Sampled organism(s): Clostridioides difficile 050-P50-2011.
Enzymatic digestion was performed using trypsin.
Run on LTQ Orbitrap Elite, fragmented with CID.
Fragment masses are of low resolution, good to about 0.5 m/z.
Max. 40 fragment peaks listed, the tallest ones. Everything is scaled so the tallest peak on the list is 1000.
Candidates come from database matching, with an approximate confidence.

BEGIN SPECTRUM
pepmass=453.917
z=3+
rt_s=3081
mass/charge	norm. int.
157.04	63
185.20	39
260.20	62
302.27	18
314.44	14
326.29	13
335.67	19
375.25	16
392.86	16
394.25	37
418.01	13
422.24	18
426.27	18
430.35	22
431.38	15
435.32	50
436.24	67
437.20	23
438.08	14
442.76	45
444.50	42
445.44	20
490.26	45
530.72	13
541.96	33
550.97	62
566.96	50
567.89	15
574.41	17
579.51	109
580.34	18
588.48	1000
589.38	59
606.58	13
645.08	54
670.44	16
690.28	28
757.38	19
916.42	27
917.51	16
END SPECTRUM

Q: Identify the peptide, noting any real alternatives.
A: AIDKLESLDDIK
Certainty: confident, 99%

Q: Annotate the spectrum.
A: a(2) = 157.04 | b(2) = 185.20 | y(2) = 260.20 | y(11)+++ = 430.35 | b(8)++ = 436.24 | y(4) = 490.26 | b(10)-H2O++ = 541.96 | b(10)++ = 550.97 | y(10)-H2O++ = 579.51 | y(10)++ = 588.48 | y(11)++ = 645.08 | y(6) = 690.28 | b(7) = 757.38